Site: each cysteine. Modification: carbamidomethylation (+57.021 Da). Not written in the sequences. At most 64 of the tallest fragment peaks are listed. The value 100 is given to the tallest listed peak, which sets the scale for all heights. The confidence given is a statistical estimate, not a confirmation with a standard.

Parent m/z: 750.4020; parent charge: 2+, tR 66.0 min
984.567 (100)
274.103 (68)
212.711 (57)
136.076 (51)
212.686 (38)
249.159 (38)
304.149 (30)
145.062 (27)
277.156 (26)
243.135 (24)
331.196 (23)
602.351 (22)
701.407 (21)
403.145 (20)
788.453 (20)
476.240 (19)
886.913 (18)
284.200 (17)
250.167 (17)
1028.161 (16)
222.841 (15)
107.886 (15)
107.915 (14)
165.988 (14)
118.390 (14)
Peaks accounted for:
y5 602.351
y6 701.407
y7 788.453
y9 984.567
b2 145.062
b3 274.103
Interpretation: SGEIEPVSVK[Propionyl]VGDK [30%] / SGEIEPVSVKVGDK[Propionyl] [5%] / something unlisted [65%]
Localization is not certain.

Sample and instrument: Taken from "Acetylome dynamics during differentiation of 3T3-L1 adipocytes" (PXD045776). Sample origin: Mus musculus. Recorded for this sample: strain: 3T3-L1; material: differentiating adipocyte cells; extract: acetyl-lysine peptide immunoaffinity enrichment. Cleavage enzyme: trypsin. The spectra were recorded on Q Exactive HF.